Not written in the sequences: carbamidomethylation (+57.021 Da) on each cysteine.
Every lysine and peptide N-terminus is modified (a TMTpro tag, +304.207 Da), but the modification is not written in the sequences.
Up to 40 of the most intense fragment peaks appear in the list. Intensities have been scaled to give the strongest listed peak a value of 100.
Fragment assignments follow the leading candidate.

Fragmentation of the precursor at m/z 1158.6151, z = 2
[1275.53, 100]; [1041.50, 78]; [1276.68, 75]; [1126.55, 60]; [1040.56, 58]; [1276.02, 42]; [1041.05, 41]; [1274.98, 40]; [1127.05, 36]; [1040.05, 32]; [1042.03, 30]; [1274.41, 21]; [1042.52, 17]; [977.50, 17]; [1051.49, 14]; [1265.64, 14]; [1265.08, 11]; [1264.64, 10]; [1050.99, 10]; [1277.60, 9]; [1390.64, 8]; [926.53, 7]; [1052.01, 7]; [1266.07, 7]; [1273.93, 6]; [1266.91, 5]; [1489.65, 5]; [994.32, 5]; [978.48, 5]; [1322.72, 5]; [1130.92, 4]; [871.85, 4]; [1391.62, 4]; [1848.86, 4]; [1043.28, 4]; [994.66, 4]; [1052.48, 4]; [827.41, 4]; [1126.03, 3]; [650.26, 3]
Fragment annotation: 650.26 is y6, 994.32 is y10, 1275.53 is y13 +PAI, 1390.64 is y14 +D, 1489.65 is y15 +V, 1848.86 is y18 +VM[+15.9949]I, 827.41 is b4, 926.53 is b5 +V, 1041.50 is b6 +D, 1322.72 is b9 +PAI, 977.50 is y10-NH3, 978.48 is y10-NH3+i
Shortlist:
  YVM[+15.9949]IVDPAISISGPAGSYR 90%
Elemental formula: C98[13C]7H167N23[15N]2O31S
Calculated monoisotopic mass: 2315.2156 Da
Mass error: +0.0 ppm
Explained intensity: 29%
Cleavages seen: 6 of 18
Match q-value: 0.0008
Protein match: Lysosomal alpha-glucosidase (GAA, F7AD90)
Residues: 438-456
Taxon: Macaca mulatta
Residues whose order the peaks leave open: V2-I4, P7-I9, S10-G13, P14-R19

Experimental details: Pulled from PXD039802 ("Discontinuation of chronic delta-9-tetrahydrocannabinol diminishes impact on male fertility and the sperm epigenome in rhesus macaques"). The biological material was derived from Macaca mulatta. Sample details: run type: fraction series; material: seminal fluid; mixed conditions: pre-THC, moderate THC, heavy THC and post-discontinuation samples plus pooled reference. Cleavage enzyme: trypsin. The mass spectrometer was Orbitrap Fusion. Low-resolution MS/MS; allow 0.5 m/z on fragment masses.